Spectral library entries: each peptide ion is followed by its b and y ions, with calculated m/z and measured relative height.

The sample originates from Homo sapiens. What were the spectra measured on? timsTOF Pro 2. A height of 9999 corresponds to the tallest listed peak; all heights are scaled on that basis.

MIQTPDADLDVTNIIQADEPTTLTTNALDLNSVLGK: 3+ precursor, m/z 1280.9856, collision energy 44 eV
204.134: 9999 <y2>
317.218: 5175 <y3>
416.287: 7587 <y4>
474.238: 4538 <b4>
503.319: 4184 <y5>
617.362: 5390 <y6>
729.912: 7021 <y14^2>
730.446: 3332 <y7>
757.355: 6098 <b7>
845.473: 4397 <y8>
872.382: 6806 <b8>
879.486: 7162 <y17^2>
944.007: 4751 <y18^2>
958.557: 5956 <y9>
985.466: 6454 <b9>
1001.521: 4892 <y19^2>
1029.594: 2624 <y10>
1037.039: 5956 <y20^2>
1100.493: 3972 <b10>
1143.637: 3830 <y11>
1157.610: 9574 <y22^2>
1199.561: 7089 <b11>
1214.152: 6098 <y23^2>
1244.684: 2766 <y12>
1271.174: 5746 <y24^2>
1300.609: 6030 <b12>
1321.698: 3332 <y25^2>
1345.732: 6523 <y13>
1414.652: 2695 <b13>
1542.801: 1915 <y29^2>
1640.820: 2553 <b15>

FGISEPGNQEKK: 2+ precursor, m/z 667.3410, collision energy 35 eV
405.213: 1136 <b4>
534.256: 3296 <b5>
646.352: 3635 <y5>
703.373: 5395 <y6>
800.426: 6645 <y7>
929.469: 3466 <y8>
930.432: 1307 <b9>
1016.501: 9999 <y9>
1059.474: 2102 <b10>
1186.606: 5512 <y11>
1187.569: 2556 <b11>

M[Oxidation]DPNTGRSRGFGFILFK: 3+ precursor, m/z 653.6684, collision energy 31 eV
294.181: 4541 <y2>
407.265: 5781 <y3>
516.238: 1651 <b9^2>
520.349: 5043 <y4>
720.328: 5185 <b13^2>
776.870: 5869 <b14^2>
833.412: 9999 <b15^2>
848.968: 2707 <y15^2>
906.946: 4770 <b16^2>
928.529: 2751 <y8>

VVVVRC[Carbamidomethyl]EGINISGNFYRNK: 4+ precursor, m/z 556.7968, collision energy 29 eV
199.144: 3488 <b2>
298.213: 2558 <b3>
364.198: 5639 <y5^2>
417.257: 4419 <y3>
421.219: 7094 <y6^2>
449.730: 8373 <y7^2>
493.246: 9999 <y8^2>
549.788: 2732 <y9^2>
563.805: 2790 <b10^2>
580.320: 6454 <y4>
606.810: 7616 <y10^2>
691.862: 6454 <y12^2>
727.389: 5522 <y5>
836.399: 5058 <y14^2>
841.432: 4301 <y6>
842.455: 5346 <b7>
898.453: 8022 <y7>
899.477: 2267 <b8>
963.984: 5986 <y16^2>
985.485: 6220 <y8>
1012.561: 2558 <b9>
1098.569: 2325 <y9>
1126.604: 4011 <b10>
1212.612: 3488 <y10>

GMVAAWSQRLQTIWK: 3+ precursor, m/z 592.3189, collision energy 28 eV
288.138: 1261 <b3>
333.192: 2080 <y2>
359.175: 2016 <b4>
430.212: 1323 <b5>
446.276: 1471 <y3>
580.333: 1492 <y9^2>
673.372: 3005 <y10^2>
675.382: 987 <y5>
708.891: 2522 <y11^2>
744.410: 9999 <y12^2>
793.944: 4118 <y13^2>

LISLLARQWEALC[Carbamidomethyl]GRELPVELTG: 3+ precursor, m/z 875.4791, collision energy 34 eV
605.851: 7226 <b10^2>
615.335: 4033 <y6>
1005.551: 9242 <b17^2>
1168.133: 9159 <b20^2>
1210.694: 9999 <b10>
1281.731: 2773 <b11>

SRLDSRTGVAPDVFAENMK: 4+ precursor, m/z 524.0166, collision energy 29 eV
278.153: 1533 <y2>
296.642: 2082 <y5^2>
370.176: 1222 <y6^2>
392.196: 1059 <y3>
437.230: 1645 <b8^2>
472.251: 1197 <b4>
486.765: 1583 <b9^2>
521.239: 2531 <y4>
522.283: 1409 <b10^2>
561.268: 798 <y10^2>
592.276: 2619 <y5>
628.323: 9999 <b12^2>
677.857: 3491 <b13^2>
715.385: 1645 <b6>
739.344: 4414 <y6>
751.392: 1745 <b14^2>
811.404: 1147 <y15^2>
838.413: 1035 <y7>
873.454: 1172 <b8>
953.440: 262 <y8>
1255.639: 798 <b12>

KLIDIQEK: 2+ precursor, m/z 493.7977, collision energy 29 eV
276.155: 7851 <y2>
355.270: 7607 <b3>
404.214: 5580 <y3>
517.298: 5888 <y4>
583.381: 4541 <b5>
632.325: 3557 <y5>
711.440: 5458 <b6>
745.409: 9999 <y6>
840.483: 5151 <b7>
858.493: 6440 <y7>

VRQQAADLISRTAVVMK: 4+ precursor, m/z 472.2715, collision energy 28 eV
256.177: 6899 <b2>
476.290: 6122 <y4>
502.800: 8759 <y9^2>
512.294: 4187 <b4>
547.327: 9999 <y5>
559.342: 7206 <y10^2>
583.331: 5815 <b5>
616.855: 3642 <y11^2>
652.374: 9999 <y12^2>
654.368: 4650 <b6>
769.395: 6742 <b7>
891.508: 2093 <y8>

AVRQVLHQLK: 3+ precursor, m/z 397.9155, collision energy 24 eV
263.161: 7861 <y4^2>
327.214: 8500 <b3>
334.216: 4438 <b6^2>
402.746: 5024 <b7^2>
455.272: 5829 <b4>
466.775: 2888 <b8^2>
511.317: 8608 <y8^2>
525.314: 9999 <y4>
554.341: 5185 <b5>
560.851: 6098 <y9^2>
638.398: 4545 <y5>
667.425: 5615 <b6>
804.484: 3903 <b7>

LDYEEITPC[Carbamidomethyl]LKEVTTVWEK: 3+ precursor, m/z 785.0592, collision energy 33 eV
392.182: 3161 <b3>
462.235: 913 <y3>
521.224: 2739 <b4>
560.306: 2881 <y9^2>
650.267: 3676 <b5>
745.390: 7914 <y12^2>
763.351: 2178 <b6>
763.398: 2575 <y6>
795.890: 1803 <b13^2>
795.913: 2739 <y13^2>
846.413: 211 <b14^2>
852.455: 3584 <y14^2>
862.467: 1054 <y7>
864.399: 2575 <b7>
916.977: 9999 <y15^2>
981.498: 2788 <y16^2>
991.509: 2037 <y8>
1063.030: 2998 <y17^2>
1119.604: 1241 <y9>
1120.543: 2998 <y18^2>

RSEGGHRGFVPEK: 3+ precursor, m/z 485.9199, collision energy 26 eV
373.208: 9506 <y3>
487.226: 4414 <b5>
492.742: 7612 <b9^2>
542.276: 7973 <b10^2>
542.288: 9999 <y10^2>
590.802: 5673 <b11^2>
655.323: 7162 <b12^2>
676.366: 4504 <y6>
780.386: 2297 <b7>
832.468: 3288 <y7>
1083.544: 1487 <b10>